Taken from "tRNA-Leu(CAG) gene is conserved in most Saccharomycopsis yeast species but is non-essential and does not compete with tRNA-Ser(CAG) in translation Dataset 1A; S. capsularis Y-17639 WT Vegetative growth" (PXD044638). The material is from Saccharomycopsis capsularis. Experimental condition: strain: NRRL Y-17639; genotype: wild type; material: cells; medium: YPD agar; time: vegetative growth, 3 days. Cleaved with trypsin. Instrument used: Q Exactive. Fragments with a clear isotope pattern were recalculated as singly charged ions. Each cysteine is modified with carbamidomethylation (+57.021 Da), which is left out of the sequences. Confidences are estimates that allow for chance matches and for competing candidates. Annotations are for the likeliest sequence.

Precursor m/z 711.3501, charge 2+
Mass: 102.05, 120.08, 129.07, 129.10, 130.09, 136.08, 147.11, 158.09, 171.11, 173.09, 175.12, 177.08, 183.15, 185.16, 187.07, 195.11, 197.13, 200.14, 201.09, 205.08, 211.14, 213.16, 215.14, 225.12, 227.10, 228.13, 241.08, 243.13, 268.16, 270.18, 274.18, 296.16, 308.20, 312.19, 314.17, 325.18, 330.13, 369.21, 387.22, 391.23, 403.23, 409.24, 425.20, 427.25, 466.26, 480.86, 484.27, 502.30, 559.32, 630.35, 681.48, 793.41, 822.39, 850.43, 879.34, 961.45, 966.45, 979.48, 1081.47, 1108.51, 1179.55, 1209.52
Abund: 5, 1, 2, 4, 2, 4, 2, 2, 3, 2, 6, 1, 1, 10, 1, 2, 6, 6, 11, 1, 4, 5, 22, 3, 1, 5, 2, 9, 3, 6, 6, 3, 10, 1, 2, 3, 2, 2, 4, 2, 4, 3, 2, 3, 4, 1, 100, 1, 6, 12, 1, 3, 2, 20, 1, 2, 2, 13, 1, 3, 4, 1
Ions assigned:
- 175.12: y1
- 274.18: y2
- 403.23: y3
- 502.30: y4
- 559.32: y5
- 630.35: y6
- 793.41: y7
- 850.43: y8
- 979.48: y9
- 1108.51: y10
- 1179.55: y11
- 243.13: b2
- 314.17: b3
- 158.09: y1-NH3
- 225.12: b2-H2O
- 296.16: b3-H2O
- 425.20: b4-H2O
- 102.05: a1
- 215.14: a2
- 228.13: int AGV
- 330.13: int AEE
- 136.08: Y immonium
Best candidate: ELAEEGYAGVEVR (99%)
Elemental formula: C61H96N16O23
Explained intensity: 38%
Protein match: Small ribosomal subunit protein uS3 (DASC09_042380, A0AAV5QRY9)
Protein positions: 28-40